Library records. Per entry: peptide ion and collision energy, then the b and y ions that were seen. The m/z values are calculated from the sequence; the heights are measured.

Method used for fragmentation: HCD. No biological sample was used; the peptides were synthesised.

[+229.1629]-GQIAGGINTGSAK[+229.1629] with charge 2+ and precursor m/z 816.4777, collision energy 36
> 287.192[29] b(1)
> 376.276[50] y(1)
> 415.250[100] b(2)
> 447.313[24] y(2)
> 528.334[58] b(3)
> 534.345[15] y(3)
> 591.366[30] y(4)
> 599.371[44] b(4)
> 656.393[18] b(5)
> 692.414[21] y(5)
> 713.414[35] b(6)
> 806.457[29] y(6)
> 826.498[19] b(7)
> 919.541[6] y(7)
> 940.541[16] b(8)
> 976.562[10] y(8)
> 1033.584[28] y(9)
> 1041.589[6] b(9)
> 1098.610[5] b(10)
> 1104.621[27] y(10)
> 1185.642[7] b(11)
> 1217.705[9] y(11)
> 1256.680[5] b(12)
> 1345.764[2] y(12)

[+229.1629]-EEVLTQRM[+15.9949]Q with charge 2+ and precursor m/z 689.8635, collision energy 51
> 147.076[8] y(1)
> 359.213[29] b(1)
> 488.255[100] b(2)
> 543.311[1] b(7)^2+
> 587.324[62] b(3)
> 700.408[27] b(4)
> 801.456[8] b(5)
> 929.514[4] b(6)

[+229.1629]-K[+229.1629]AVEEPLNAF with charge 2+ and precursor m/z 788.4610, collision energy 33
> 166.086[5] y(1)
> 237.123[5] y(2)
> 351.166[4] y(3)
> 508.313[77] b(5)^2+
> 556.839[89] b(6)^2+
> 561.303[8] y(5)
> 587.428[10] b(1)
> 613.381[65] b(7)^2+
> 658.465[8] b(2)
> 670.403[100] b(8)^2+
> 705.922[34] b(9)^2+
> 757.534[8] b(3)
> 886.576[16] b(4)
> 1015.619[33] b(5)
> 1112.672[3] b(6)
> 1225.756[7] b(7)
> 1339.799[2] b(8)

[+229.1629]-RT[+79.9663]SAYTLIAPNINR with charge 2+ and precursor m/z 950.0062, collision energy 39
> 175.119[100] y(1)
> 289.162[22] y(2)
> 386.271[68] b(1)
> 402.246[16] y(3)
> 551.778[7] b(7)^2+
> 613.342[59] y(5)
> 684.379[45] y(6)
> 797.463[28] y(7)
> 1011.595[24] y(9)
> 1174.658[22] y(10)
> 1245.695[21] y(11)
> 1332.727[56] y(12)

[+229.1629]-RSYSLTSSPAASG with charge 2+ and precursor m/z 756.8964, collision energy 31
> 163.071[10] y(2)
> 234.108[6] y(3)
> 305.146[1] y(4)
> 386.271[2] b(1)
> 402.198[31] y(5)
> 469.269[5] b(6)^2+
> 489.230[4] y(6)
> 512.785[8] b(7)^2+
> 556.301[34] b(8)^2+
> 604.827[11] b(9)^2+
> 636.367[1] b(3)
> 640.346[100] b(10)^2+
> 675.864[70] b(11)^2+
> 719.380[26] b(12)^2+
> 723.399[2] b(4)
> 836.483[3] b(5)
> 937.530[3] b(6)
> 1024.562[4] b(7)
> 1111.594[15] b(8)
> 1279.684[3] b(10)
> 1350.721[2] b(11)

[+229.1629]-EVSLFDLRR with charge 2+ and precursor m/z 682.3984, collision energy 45
> 175.119[100] y(1)
> 331.220[33] y(2)
> 359.213[56] b(1)
> 410.245[2] y(6)^2+
> 444.304[10] y(3)
> 458.281[22] b(2)
> 545.313[39] b(3)
> 595.343[2] b(8)^2+
> 658.397[20] b(4)
> 805.466[6] b(5)
> 920.493[30] b(6)
> 1033.577[4] b(7)

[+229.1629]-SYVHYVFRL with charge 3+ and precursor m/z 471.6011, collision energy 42
> 132.102[1] y(1)
> 288.203[4] y(2)
> 317.202[54] b(1)
> 358.700[9] b(4)^2+
> 417.735[2] y(6)^2+
> 435.271[10] y(3)
> 440.232[1] b(5)^2+
> 480.266[100] b(2)
> 534.340[21] y(4)
> 579.334[56] b(3)
> 697.403[25] y(5)
> 716.393[4] b(4)
> 834.462[5] y(6)

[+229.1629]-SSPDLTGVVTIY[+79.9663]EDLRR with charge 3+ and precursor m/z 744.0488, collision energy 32
> 175.119[33] y(1)
> 222.656[33] y(3)^2+
> 280.169[9] y(4)^2+
> 317.202[7] b(1)
> 331.220[6] y(2)
> 344.690[15] y(5)^2+
> 404.234[15] b(2)
> 444.304[21] y(3)
> 466.205[8] y(6)^2+
> 522.747[17] y(7)^2+
> 559.331[7] y(4)
> 573.271[58] y(8)^2+
> 616.314[72] b(4)
> 622.805[50] y(9)^2+
> 672.340[14] y(10)^2+
> 688.374[12] y(5)
> 700.850[23] y(11)^2+
> 729.398[47] b(5)
> 751.374[16] y(12)^2+
> 807.916[12] y(13)^2+
> 830.446[22] b(6)
> 887.467[100] b(7)
> 913.956[7] y(15)^2+
> 931.403[43] y(6)
> 957.472[4] y(16)^2+
> 986.536[51] b(8)
> 1028.514[20] b(16)^2+
> 1044.487[24] y(7)
> 1085.604[19] b(9)
> 1145.535[60] y(8)
> 1186.652[6] b(10)
> 1244.604[31] y(9)
> 1400.693[8] y(11)
> 1542.765[2] b(12)
> 1786.835[3] b(14)

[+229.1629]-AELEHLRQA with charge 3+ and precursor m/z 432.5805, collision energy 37
> 218.114[3] y(2)
> 301.207[23] b(1)
> 312.682[19] y(5)^2+
> 374.215[20] y(3)
> 405.221[13] b(5)^2+
> 430.250[100] b(2)
> 487.299[53] y(4)
> 498.267[1] y(8)^2+
> 539.814[4] b(7)^2+
> 543.334[44] b(3)
> 624.358[33] y(5)
> 672.377[42] b(4)
> 753.400[9] y(6)
> 809.435[2] b(5)
> 866.484[2] y(7)
> 995.527[1] y(8)